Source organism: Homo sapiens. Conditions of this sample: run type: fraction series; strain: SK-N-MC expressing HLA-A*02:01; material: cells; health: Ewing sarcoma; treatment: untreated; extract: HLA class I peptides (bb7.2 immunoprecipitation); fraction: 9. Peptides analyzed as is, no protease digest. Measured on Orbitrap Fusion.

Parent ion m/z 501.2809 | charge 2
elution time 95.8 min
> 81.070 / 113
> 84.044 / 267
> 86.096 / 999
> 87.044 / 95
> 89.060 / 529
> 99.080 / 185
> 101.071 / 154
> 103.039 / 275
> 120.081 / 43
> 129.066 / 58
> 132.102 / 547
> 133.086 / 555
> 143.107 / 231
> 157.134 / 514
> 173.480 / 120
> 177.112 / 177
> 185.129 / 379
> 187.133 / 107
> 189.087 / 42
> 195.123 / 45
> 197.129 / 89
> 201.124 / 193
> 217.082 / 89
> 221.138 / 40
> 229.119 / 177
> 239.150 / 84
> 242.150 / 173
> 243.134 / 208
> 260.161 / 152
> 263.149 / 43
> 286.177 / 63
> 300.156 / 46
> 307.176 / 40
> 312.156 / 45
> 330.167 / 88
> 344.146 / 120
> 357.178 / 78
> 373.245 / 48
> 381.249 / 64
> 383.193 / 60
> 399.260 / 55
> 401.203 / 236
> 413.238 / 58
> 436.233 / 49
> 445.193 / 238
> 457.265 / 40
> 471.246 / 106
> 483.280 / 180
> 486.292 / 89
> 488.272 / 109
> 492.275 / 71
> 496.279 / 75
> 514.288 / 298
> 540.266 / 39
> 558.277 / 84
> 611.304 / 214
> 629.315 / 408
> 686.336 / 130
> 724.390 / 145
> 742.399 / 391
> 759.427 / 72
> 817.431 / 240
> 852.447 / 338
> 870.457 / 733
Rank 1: ALTDIDLQL - 0.99
PTMs: none; Monoisotopic mass: 1000.5441 Da; Precursor mass error: +3.2 ppm; Explained intensity: 69%; Backbone bonds with an ion: 7 of 8; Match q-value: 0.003; Protein: Chondroitin sulfate proteoglycan 4 (CSPG4, Q6UVK1); Measured neutral mass: 1000.547 Da; Order not fixed by the main ion series: A1-L2
Explained peaks: 84.044 = immonium Q-NH3, 86.096 = immonium L/I, 101.071 = immonium Q, 132.102 = y1, 157.134 = a2, 185.129 = b2, 189.087 = internal TD-CO, 201.124 = internal DI-CO, 217.082 = internal TD, 229.119 = internal DI, 242.150 = y2-H2O, 243.134 = y2-NH3, 260.161 = y2, 286.177 = b3, 312.156 = internal LTD-H2O, 330.167 = internal LTD, 344.146 = internal DID, 357.178 = internal DLQ, 373.245 = y3, 383.193 = b4-H2O, 401.203 = b4, 445.193 = internal TDID, 471.246 = y4-NH3, 486.292 = a5, 488.272 = y4, 492.275 = prec-H2O^2, 496.279 = b5-H2O, 514.288 = b5, 611.304 = b6-H2O, 629.315 = b6, 724.390 = b7-H2O, 742.399 = b7, 817.431 = y7, 852.447 = b8-H2O, 870.457 = b8